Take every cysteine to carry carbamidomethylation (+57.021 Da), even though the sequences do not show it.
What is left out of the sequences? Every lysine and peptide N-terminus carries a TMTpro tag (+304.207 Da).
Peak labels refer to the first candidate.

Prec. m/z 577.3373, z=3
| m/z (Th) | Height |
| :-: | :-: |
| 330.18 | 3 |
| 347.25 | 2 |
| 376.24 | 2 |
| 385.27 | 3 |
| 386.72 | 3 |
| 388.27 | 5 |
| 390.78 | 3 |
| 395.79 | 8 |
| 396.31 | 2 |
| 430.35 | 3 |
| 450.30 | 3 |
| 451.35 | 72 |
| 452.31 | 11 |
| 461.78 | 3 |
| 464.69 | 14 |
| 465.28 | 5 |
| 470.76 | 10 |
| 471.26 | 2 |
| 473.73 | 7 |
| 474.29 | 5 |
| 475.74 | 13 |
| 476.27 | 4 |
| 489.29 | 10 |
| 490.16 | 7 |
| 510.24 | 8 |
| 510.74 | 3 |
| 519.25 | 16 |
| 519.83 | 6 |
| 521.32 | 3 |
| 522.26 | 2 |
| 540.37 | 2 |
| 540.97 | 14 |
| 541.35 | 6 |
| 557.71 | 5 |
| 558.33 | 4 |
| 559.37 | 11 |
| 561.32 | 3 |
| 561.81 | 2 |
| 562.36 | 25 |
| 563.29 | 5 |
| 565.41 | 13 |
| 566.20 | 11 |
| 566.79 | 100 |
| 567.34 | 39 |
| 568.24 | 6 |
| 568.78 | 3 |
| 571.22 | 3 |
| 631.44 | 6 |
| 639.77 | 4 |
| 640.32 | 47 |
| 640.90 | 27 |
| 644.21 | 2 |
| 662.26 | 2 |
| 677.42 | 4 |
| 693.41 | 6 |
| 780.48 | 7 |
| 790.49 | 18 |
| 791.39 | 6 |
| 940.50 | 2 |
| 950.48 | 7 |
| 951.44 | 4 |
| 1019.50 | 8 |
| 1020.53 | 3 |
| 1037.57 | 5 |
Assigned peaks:
451.35 → y1 +K
693.41 → y3 +LE
780.48 → y4 +S
940.50 → y5 +C
470.76 → y5 2+
376.24 → b1 +A
489.29 → b2 +I
677.42 → b4 +ST
790.49 → b5 +I
395.79 → b5 2+
950.48 → b6 +C
475.74 → b6 2+
1037.57 → b7 +S
519.25 → b7 2+
640.32 → b9 2+ +LE
562.36 → y2-H2O
558.33 → b3-H2O
559.37 → b3-NH3
1019.50 → b7-H2O
566.79 → b8-H2O 2+
452.31 → y1 13C
791.39 → b5 13C
951.44 → b6 13C
1020.53 → b7-H2O 13C
Ranked matches: {"AISTICSLEK": 0.99}
PTMs: only the fixed ones; Molecular formula: C63[13C]14H134N14[15N]4O23S; Monoisotopic mass: 1728.9941 Da; Mass error: -2.3 ppm; Backbone bonds with an ion: 7 of 9; Source protein: Anaphase-promoting complex subunit 7 (ANAPC7, Q9UJX3); Taxon: Homo sapiens

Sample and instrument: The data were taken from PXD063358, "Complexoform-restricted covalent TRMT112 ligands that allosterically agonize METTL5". Species of origin: Homo sapiens. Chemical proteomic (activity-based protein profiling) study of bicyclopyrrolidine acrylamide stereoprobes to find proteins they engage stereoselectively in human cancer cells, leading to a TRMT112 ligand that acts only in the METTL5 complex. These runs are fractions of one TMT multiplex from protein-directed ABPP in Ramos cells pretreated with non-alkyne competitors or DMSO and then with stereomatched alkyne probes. Sample conditions: strain: Ramos; material: cells; extract: streptavidin enrichment of probe-labelled proteins (protein-directed ABPP); method: TMT multiplex, MS3, Orbitrap; multiplexed conditions: DMSO or competitors FWG-1A, FWG-1B, FWG-2A, FWG-2B (50 µM, 3 h) followed by alkyne probes FWG-3A, FWG-3B, FWG-4A, FWG-4B (10 µM, 1 h); fraction: 08. Proteins were cut into peptides with trypsin. Fragmentation type: CID. Low-resolution MS/MS; allow 0.5 m/z on fragment masses.